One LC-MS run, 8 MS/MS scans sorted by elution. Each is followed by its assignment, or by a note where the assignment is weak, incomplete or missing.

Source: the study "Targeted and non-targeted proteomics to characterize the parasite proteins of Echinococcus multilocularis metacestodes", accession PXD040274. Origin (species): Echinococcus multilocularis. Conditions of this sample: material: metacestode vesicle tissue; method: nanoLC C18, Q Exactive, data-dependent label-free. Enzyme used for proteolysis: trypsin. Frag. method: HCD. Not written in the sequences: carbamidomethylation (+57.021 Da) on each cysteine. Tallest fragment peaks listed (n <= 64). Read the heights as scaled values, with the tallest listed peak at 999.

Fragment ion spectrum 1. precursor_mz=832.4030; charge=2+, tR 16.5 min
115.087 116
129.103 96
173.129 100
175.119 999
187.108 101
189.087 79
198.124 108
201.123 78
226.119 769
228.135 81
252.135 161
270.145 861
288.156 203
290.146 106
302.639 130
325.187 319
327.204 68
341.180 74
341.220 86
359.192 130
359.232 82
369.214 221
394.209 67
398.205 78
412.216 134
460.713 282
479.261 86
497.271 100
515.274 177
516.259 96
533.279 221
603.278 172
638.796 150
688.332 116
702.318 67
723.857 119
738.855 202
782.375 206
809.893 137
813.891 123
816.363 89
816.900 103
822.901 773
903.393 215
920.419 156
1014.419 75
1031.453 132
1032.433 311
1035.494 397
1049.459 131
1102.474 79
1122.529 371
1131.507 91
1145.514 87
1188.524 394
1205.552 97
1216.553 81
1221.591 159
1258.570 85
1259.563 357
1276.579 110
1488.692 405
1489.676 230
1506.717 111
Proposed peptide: VSTVAGVESNGESRDR with an M+1 precursor [very likely, 90%]
PTMs: none
Source protein: Vesicle associated membrane protein vamp (EmuJ_001122200, A0A068YJK7)
Marked peaks:
| m/z | ion |
|---|---|
| 175.119 | y1 |
| 290.146 | y2 |
| 533.279 | y4 |
| 920.419 | y8 |
| 460.713 | y8^2 |
| 1049.459 | y9 |
| 1205.552 | y11 |
| 603.278 | y11^2 |
| 1276.579 | y12 |
| 638.796 | y12^2 |
| 688.332 | y13^2 |
| 738.855 | y14^2 |
| 782.375 | y15^2 |
| 187.108 | b2 |
| 288.156 | b3 |
| 1488.692 | b15 |
| 702.318 | y6-NH3 |
| 816.363 | y7-NH3 |
| 903.393 | y8-NH3 |
| 1031.453 | y9-H2O |
| 1032.433 | y9-NH3 |
| 1131.507 | y10-NH3 |
| 1188.524 | y11-NH3 |
| 1258.570 | y12-H2O |
| 1259.563 | y12-NH3 |
| 270.145 | b3-H2O |
| 369.214 | b4-H2O |
| 497.271 | b6-H2O |
| 822.901 | prec-H2O^2 |
| 173.129 | int(TV-CO) |
| 189.087 | int(ST) |
| 201.123 | int(TV) |
| 228.135 | int(VAG) |
| 327.204 | int(VAGV) |
| 359.192 | int(STVA) |

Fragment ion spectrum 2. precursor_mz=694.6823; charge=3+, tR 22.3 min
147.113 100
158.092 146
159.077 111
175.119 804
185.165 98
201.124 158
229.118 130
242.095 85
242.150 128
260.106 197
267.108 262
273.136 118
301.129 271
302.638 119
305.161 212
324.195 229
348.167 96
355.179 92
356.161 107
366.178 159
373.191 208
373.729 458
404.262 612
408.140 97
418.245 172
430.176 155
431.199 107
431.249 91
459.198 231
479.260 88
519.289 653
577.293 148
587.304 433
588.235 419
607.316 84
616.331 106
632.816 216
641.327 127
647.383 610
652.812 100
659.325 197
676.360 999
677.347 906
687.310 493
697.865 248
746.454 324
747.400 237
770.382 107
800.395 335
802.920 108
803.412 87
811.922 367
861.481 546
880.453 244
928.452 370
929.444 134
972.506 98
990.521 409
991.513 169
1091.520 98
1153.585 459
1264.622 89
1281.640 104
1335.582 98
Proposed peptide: SAYHEVLQYEDVKDKTR with an M+1 precursor [near certain, 99%]
PTMs: none
Source protein: Annexin (EmuJ_000041300, A0A087VX61)
Marked peaks:
| m/z | ion |
|---|---|
| 175.119 | y1 |
| 404.262 | y3 |
| 519.289 | y4 |
| 647.383 | y5 |
| 324.195 | y5^2 |
| 746.454 | y6 |
| 373.729 | y6^2 |
| 861.481 | y7 |
| 431.249 | y7^2 |
| 990.521 | y8 |
| 1153.585 | y9 |
| 577.293 | y9^2 |
| 1281.640 | y10 |
| 641.327 | y10^2 |
| 697.865 | y11^2 |
| 747.400 | y12^2 |
| 811.922 | y13^2 |
| 880.453 | y14^2 |
| 587.304 | y14^3 |
| 159.077 | b2 |
| 459.198 | b4 |
| 588.235 | b5 |
| 687.310 | b6 |
| 800.395 | b7 |
| 928.452 | b8 |
| 1091.520 | b9 |
| 1335.582 | b11 |
| 158.092 | y1-NH3 |
| 972.506 | y8-H2O |
| 1264.622 | y10-NH3 |
| 632.816 | y10-NH3^2 |
| 802.920 | y13-H2O^2 |
| 803.412 | y13-NH3^2 |
| 201.124 | int(EV-CO) |
| 229.118 | int(EV) |
| 242.150 | int(LQ) |
| 267.108 | int(HE) |
| 273.136 | int(YH-CO) |
| 301.129 | int(YH) |
| 348.167 | int(HEV-H2O) |
| 366.178 | int(HEV) |
| 408.140 | int(YED) |
| 479.260 | int(HEVL) |

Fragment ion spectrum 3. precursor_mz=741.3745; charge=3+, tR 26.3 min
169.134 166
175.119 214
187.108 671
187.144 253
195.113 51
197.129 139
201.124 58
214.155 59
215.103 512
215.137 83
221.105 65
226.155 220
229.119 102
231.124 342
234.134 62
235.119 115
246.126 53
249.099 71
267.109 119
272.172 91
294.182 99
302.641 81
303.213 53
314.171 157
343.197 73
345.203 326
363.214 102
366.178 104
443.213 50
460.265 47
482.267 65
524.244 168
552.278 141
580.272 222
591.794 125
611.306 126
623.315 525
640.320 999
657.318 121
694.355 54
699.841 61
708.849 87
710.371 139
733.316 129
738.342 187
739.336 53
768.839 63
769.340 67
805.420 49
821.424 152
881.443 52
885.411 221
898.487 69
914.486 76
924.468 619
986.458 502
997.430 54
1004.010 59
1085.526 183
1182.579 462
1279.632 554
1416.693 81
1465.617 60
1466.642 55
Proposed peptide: DVVEHPKHPPVTFDVGYER with an M+1 precursor [near certain, 99%]
PTMs: none
Source protein: Actin protein 3B (EmuJ_000292600, A0A068XZE9)
Marked peaks:
| m/z | ion |
|---|---|
| 175.119 | y1 |
| 524.244 | y4 |
| 623.315 | y5 |
| 738.342 | y6 |
| 885.411 | y7 |
| 986.458 | y8 |
| 1085.526 | y9 |
| 1182.579 | y10 |
| 591.794 | y10^2 |
| 1279.632 | y11 |
| 640.320 | y11^2 |
| 1416.693 | y12 |
| 708.849 | y12^2 |
| 821.424 | y14^2 |
| 1004.010 | y17^2 |
| 215.103 | b2 |
| 314.171 | b3 |
| 443.213 | b4 |
| 580.272 | b5 |
| 805.420 | b7 |
| 699.841 | y12-H2O^2 |
| 881.443 | y15-NH3^2 |
| 924.468 | b8-H2O |
| 187.108 | a2 |
| 552.278 | a5 |
| 169.134 | int(PV-CO) |
| 195.113 | int(PP) |
| 197.129 | int(PV) |
| 201.124 | int(VT) |
| 226.155 | int(PK) |
| 229.119 | int(VE) |
| 235.119 | int(HP) |
| 249.099 | int(EH-H2O) |
| 267.109 | int(EH) |
| 294.182 | int(PPV) |
| 363.214 | int(HPK) |
| 366.178 | int(VEH) |
| 460.265 | int(PKHP) |

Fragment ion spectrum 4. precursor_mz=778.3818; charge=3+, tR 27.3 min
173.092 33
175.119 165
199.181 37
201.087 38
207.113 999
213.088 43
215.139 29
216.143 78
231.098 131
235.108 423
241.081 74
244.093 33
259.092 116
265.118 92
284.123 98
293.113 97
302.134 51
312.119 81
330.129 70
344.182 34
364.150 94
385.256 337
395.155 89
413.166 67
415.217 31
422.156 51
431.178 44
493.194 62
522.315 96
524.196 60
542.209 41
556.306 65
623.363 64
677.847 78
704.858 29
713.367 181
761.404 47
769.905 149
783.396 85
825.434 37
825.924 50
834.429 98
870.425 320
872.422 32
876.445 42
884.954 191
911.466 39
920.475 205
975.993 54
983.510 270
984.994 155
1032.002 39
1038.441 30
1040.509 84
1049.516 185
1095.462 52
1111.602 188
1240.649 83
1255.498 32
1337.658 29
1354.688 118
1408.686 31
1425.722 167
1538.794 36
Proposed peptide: AYEEATEIANEKLSCTHPIR with an M+1 precursor [near certain, 99%]
PTMs: only the fixed ones
Source protein: 14-3-3 protein zeta:delta (EmuJ_001060100, A0A068YL65)
Marked peaks:
| m/z | ion |
|---|---|
| 175.119 | y1 |
| 385.256 | y3 |
| 522.315 | y4 |
| 623.363 | y5 |
| 783.396 | y6 |
| 870.425 | y7 |
| 983.510 | y8 |
| 1111.602 | y9 |
| 556.306 | y9^2 |
| 1240.649 | y10 |
| 1354.688 | y11 |
| 677.847 | y11^2 |
| 1425.722 | y12 |
| 713.367 | y12^2 |
| 769.905 | y13^2 |
| 834.429 | y14^2 |
| 884.954 | y15^2 |
| 920.475 | y16^2 |
| 984.994 | y17^2 |
| 1049.516 | y18^2 |
| 235.108 | b2 |
| 364.150 | b3 |
| 493.194 | b4 |
| 1337.658 | y11-NH3 |
| 704.858 | y12-NH3^2 |
| 825.924 | y14-NH3^2 |
| 876.445 | y15-NH3^2 |
| 911.466 | y16-H2O^2 |
| 975.993 | y17-H2O^2 |
| 1040.509 | y18-H2O^2 |
| 207.113 | a2 |
| 173.092 | int(AT) |
| 201.087 | int(EA) |
| 213.088 | int(TE-H2O) |
| 231.098 | int(TE) |
| 241.081 | int(EE-H2O) |
| 244.093 | int(NE) |
| 259.092 | int(EE) |
| 265.118 | int(YE-CO) |
| 284.123 | int(EAT-H2O) |
| 293.113 | int(YE) |
| 302.134 | int(EAT) |
| 312.119 | int(EEA-H2O) |
| 330.129 | int(EEA) |
| 344.182 | int(TEI) |
| 415.217 | int(ATEI) |
| 422.156 | int(YEE) |
| 431.178 | int(EEAT) |

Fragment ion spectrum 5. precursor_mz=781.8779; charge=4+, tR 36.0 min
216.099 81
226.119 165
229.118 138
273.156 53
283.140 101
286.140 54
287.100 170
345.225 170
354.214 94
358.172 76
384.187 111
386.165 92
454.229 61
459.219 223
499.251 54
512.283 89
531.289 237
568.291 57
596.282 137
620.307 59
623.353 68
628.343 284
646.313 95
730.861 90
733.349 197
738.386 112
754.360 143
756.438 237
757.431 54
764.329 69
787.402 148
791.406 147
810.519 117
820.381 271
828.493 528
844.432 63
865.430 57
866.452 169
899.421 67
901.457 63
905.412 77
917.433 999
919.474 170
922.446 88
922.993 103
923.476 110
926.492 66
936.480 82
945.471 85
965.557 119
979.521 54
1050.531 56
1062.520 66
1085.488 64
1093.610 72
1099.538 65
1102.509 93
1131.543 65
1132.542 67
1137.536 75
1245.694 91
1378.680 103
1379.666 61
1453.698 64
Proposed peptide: TGPQKPGFKDEAGFLLDSMGQPSSDADAVR with an M+3 precursor [very likely, 90%]
PTMs: none
Source protein: Anoctamin (EmuJ_000175600, A0A087W085)
Marked peaks:
| m/z | ion |
|---|---|
| 345.225 | y3 |
| 531.289 | y5 |
| 646.313 | y6 |
| 733.349 | y7 |
| 820.381 | y8 |
| 917.433 | y9 |
| 459.219 | y9^2 |
| 1102.509 | y11 |
| 384.187 | b4 |
| 512.283 | b5 |
| 730.861 | b14^2 |
| 787.402 | b15^2 |
| 901.457 | b17^2 |
| 358.172 | y7-H2O^2 |
| 899.421 | y9-H2O |
| 1085.488 | y11-NH3 |
| 620.307 | b12-NH3^2 |
| 283.140 | int(GPQ) |
| 286.140 | int(DAV) |
| 354.214 | int(PQK) |

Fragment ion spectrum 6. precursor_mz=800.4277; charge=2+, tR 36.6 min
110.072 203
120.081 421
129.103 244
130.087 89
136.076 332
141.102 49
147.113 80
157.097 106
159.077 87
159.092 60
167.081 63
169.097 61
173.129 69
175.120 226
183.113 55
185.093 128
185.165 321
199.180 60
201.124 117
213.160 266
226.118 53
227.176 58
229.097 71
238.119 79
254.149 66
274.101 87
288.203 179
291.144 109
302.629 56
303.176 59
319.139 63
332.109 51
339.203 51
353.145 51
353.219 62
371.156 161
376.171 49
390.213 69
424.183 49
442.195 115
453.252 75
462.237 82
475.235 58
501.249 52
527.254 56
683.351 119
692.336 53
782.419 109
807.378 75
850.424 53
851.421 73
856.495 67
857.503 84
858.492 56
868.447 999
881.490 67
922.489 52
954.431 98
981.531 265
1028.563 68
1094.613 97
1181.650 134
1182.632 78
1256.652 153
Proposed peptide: VGGGFSLLPSMHLQR with an M+1 precursor [near certain, 99%]
PTMs: none
Source protein: SH3 domain GRB2 endophilin B2 (EmuJ_000452600, A0A068Y4T0)
Marked peaks:
| m/z | ion |
|---|---|
| 175.120 | y1 |
| 303.176 | y2 |
| 868.447 | y7 |
| 981.531 | y8 |
| 1094.613 | y9 |
| 1181.650 | y10 |
| 157.097 | b2 |
| 851.421 | y7-NH3 |
| 129.103 | a2 |
| 319.139 | int(GGGF) |
| 110.072 | Imm-H |
| 120.081 | Imm-F |

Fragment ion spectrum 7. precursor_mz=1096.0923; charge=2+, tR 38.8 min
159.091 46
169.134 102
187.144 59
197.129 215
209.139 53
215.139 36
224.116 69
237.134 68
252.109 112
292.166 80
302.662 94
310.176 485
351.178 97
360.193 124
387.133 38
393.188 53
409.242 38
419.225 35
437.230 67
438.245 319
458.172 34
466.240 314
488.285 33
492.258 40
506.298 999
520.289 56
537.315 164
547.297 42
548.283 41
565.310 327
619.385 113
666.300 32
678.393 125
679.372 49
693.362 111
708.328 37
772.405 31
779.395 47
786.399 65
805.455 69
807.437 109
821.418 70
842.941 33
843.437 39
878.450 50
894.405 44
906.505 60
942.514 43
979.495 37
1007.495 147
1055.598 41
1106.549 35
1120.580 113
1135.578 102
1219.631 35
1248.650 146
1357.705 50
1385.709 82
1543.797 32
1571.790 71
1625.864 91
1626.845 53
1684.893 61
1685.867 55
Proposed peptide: TLNHVLEVNDLHWIPVYK with an M+1 precursor [near certain, 99%]
PTMs: none
Source protein: phosphoglycerate mutase (2,3-diphosphoglycerate-dependent) (EmuJ_000799500, A0A068YDW9)
Marked peaks:
| m/z | ion |
|---|---|
| 310.176 | y2 |
| 409.242 | y3 |
| 506.298 | y4 |
| 619.385 | y5 |
| 805.455 | y6 |
| 942.514 | y7 |
| 1055.598 | y8 |
| 1625.864 | y13 |
| 215.139 | b2 |
| 466.240 | b4 |
| 565.310 | b5 |
| 678.393 | b6 |
| 807.437 | b7 |
| 906.505 | b8 |
| 1135.578 | b10 |
| 1248.650 | b11 |
| 1385.709 | b12 |
| 693.362 | b12^2 |
| 1571.790 | b13 |
| 786.399 | b13^2 |
| 1684.893 | b14 |
| 842.941 | b14^2 |
| 292.166 | y2-H2O |
| 488.285 | y4-H2O |
| 197.129 | b2-H2O |
| 547.297 | b5-H2O |
| 548.283 | b5-NH3 |
| 187.144 | a2 |
| 438.245 | a4 |
| 537.315 | a5 |
| 1543.797 | a13 |
| 209.139 | int(HV-CO) |
| 224.116 | int(NH-CO) |
| 237.134 | int(HV) |
| 252.109 | int(NH) |
| 351.178 | int(NHV) |
| 360.193 | int(PVY) |
| 437.230 | int(LHW) |
| 159.091 | Imm-W |
| 843.437 | b14^2 13C |

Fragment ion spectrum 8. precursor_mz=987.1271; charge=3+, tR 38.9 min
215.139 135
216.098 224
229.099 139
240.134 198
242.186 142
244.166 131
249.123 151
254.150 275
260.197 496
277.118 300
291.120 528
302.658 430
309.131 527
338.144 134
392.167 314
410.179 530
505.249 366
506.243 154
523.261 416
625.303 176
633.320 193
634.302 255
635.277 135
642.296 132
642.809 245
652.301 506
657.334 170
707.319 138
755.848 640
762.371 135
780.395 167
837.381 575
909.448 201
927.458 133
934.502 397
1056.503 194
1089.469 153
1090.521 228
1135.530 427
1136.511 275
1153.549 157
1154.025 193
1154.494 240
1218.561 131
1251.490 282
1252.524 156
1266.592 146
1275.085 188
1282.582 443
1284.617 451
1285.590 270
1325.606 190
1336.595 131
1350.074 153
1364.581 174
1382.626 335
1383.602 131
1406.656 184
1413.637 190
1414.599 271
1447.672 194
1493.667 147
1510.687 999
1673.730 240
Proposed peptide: no confident match